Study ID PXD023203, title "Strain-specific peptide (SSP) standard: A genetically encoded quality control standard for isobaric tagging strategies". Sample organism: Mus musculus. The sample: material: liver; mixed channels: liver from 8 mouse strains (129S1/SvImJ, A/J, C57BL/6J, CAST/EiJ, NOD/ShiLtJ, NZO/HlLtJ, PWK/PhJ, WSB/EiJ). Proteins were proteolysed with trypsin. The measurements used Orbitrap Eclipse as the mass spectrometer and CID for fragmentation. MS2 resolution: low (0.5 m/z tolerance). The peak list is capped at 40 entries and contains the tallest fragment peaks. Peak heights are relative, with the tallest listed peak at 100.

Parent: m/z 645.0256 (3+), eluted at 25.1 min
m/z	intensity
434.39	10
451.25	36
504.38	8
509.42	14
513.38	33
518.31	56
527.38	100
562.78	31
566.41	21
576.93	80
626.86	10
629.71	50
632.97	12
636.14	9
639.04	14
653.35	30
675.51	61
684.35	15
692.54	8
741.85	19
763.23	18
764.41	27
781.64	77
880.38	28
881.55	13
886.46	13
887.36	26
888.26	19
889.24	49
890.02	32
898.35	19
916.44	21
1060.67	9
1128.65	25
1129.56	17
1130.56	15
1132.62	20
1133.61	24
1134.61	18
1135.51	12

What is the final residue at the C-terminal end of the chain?
K = lysine.

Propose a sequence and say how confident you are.
[+304.2071]-ELQPGSHVQSDK[+304.2071]
Estimated confidence: almost certain, 99%

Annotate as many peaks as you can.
{"b(1) or y(1)-NH3": 434.39, "y(1)": 451.25, "y(6)^2+": 509.42, "b(7)-H2O^2+": 518.31, "b(7)^2+": 527.38, "y(2)": 566.41, "b(8)^2+": 576.93, "y(9)^2+": 629.71, "precursor-H2O^3+": 639.04, "y(3)": 653.35, "b(3) or b(10)-H2O^2+": 675.51, "b(10)^2+": 684.35, "y(4)-NH3": 764.41, "y(4)": 781.64, "y(5)": 880.38, "y(5) isotope": 881.55, "b(6)": 916.44}

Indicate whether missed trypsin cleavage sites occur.
None.